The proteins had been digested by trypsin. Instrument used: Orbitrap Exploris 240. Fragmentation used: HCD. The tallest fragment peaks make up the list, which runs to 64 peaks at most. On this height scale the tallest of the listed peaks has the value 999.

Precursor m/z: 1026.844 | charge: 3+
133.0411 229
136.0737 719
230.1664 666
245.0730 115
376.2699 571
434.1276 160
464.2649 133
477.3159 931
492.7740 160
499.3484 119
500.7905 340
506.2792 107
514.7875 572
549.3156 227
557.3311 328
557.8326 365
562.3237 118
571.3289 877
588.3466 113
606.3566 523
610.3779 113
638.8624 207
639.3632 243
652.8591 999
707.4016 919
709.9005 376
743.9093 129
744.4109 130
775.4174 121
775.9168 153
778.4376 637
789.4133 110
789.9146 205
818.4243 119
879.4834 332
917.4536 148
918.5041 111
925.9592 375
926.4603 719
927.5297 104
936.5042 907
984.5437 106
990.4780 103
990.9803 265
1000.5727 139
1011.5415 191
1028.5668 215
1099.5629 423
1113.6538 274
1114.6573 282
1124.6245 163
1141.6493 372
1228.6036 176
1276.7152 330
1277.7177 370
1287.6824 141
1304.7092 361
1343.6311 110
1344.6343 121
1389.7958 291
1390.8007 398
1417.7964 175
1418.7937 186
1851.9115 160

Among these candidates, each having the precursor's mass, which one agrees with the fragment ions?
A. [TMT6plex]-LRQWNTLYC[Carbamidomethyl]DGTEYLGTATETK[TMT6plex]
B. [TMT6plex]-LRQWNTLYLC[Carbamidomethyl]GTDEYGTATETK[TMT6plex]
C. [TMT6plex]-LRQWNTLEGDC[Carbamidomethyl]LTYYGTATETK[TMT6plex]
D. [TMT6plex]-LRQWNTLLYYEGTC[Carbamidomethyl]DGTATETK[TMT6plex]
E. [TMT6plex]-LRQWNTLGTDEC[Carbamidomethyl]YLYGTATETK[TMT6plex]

B = [TMT6plex]-LRQWNTLYLC[Carbamidomethyl]GTDEYGTATETK[TMT6plex].

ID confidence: confident
Ion assignments: imm(C(cam)) (133.0411), imm(Y) (136.0737), tag ion (230.1664), int. DE (245.0730), y1 (376.2699), int. C[Carbamidomethyl]GTD (434.1276), b5²⁺ (464.2649), y2 (477.3159), b2 (499.3484), b6-NH3²⁺ (506.2792), b6²⁺ (514.7875), b7-H2O²⁺ (562.3237), b7²⁺ (571.3289), y3-H2O (588.3466), y3 (606.3566), b3-NH3 (610.3779), b8²⁺ (652.8591), y4 (707.4016), y5 (778.4376), b10²⁺ (789.4133), b10²⁺ M+1 (789.9146), y6 (879.4834), b13-NH3²⁺ (917.4536), b13²⁺ (925.9592), b13²⁺ M+1 (926.4603), b5 (927.5297), y7 (936.5042), b14²⁺ (990.4780), a6 (1000.5727), b6-NH3 (1011.5415), b6 (1028.5668), y8 (1099.5629), a7 (1113.6538), a7 M+1 (1114.6573), b7-NH3 (1124.6245), b7 (1141.6493), y9 (1228.6036), a8 (1276.7152), a8 M+1 (1277.7177), b8-NH3 (1287.6824), b8 (1304.7092), y10 (1343.6311), y10 M+1 (1344.6343), a9 (1389.7958), a9 M+1 (1390.8007), b9 (1417.7964), b9 M+1 (1418.7937)